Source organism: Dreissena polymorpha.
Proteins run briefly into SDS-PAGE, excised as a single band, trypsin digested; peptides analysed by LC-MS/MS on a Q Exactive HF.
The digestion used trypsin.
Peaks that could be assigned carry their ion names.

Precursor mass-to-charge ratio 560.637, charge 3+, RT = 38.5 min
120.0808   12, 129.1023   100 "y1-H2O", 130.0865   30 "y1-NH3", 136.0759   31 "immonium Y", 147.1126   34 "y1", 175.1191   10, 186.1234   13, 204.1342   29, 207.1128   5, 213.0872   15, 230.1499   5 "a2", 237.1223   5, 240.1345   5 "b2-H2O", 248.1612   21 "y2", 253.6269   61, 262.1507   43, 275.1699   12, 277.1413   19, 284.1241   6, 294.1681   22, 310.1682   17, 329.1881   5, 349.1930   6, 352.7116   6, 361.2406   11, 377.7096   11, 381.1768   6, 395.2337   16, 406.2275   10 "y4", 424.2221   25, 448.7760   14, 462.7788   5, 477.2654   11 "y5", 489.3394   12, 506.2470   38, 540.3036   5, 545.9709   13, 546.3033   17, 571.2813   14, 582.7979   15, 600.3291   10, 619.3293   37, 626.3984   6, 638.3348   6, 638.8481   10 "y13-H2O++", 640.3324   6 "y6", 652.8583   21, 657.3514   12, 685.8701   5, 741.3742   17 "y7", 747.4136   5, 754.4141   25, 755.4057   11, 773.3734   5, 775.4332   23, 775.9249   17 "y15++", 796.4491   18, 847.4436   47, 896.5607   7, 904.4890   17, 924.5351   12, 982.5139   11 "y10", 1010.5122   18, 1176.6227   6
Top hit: EKQQAIAGITYAASTK
Probability: 0.99
Mods: none; Elemental formula: C73H122N20O25; Theoretical neutral mass: 1678.8890 Da; Bond coverage: 8 of 15; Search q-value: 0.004; Measured neutral mass: 1678.889 Da